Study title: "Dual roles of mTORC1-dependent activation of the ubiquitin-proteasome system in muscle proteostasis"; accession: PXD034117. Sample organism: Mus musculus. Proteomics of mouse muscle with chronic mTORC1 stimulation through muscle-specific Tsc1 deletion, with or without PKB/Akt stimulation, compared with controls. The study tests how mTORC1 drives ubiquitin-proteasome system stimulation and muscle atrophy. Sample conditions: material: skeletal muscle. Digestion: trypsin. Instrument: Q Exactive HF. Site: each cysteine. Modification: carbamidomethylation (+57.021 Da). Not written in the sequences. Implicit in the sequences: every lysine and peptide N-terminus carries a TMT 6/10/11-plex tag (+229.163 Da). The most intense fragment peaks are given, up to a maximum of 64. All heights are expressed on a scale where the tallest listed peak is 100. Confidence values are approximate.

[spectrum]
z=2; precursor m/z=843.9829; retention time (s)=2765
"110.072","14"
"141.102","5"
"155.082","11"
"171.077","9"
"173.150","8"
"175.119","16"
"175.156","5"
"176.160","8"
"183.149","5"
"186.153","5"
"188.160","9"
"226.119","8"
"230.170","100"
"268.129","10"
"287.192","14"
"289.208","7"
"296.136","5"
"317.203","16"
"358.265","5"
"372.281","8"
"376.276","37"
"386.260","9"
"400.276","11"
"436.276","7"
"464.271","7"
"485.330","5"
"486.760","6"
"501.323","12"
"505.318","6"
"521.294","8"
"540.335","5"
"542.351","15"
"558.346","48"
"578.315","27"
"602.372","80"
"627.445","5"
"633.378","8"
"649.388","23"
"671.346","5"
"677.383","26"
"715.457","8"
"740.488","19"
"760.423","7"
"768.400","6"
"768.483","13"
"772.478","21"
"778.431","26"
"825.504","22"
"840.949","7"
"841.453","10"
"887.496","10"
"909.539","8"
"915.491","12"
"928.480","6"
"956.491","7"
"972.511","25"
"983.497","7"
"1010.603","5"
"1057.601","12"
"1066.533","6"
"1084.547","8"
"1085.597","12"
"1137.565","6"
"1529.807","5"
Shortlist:
1. SFGGVTHGLPEK (high)
Modifications: only the fixed ones | Molecular formula: C71[13C]8H125N17[15N]2O21 | Calculated monoisotopic mass: 1685.9507 Da | Precursor mass error: +0.4 ppm | Cleavages seen: 11 of 11 | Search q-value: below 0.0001 | Protein's organism: Mus musculus | Measured neutral mass: 1685.951 Da
Ions assigned:
  110.072 Imm-H
  230.170 cleaved tag
  289.208 a_1
  296.136 internal THG
  317.203 b_1
  358.265 y_1-H2O
  376.276 y_1
  436.276 a_2
  464.271 b_2
  486.760 b_8^2+
  505.318 y_2
  521.294 b_3
  578.315 b_4
  602.372 y_3
  649.388 a_5
  677.383 b_5
  715.457 y_4
  760.423 b_6-H2O
  772.478 y_5
  778.431 b_6
  887.496 a_7
  909.539 y_6
  915.491 b_7
  972.511 b_8
  1057.601 a_9
  1085.597 b_9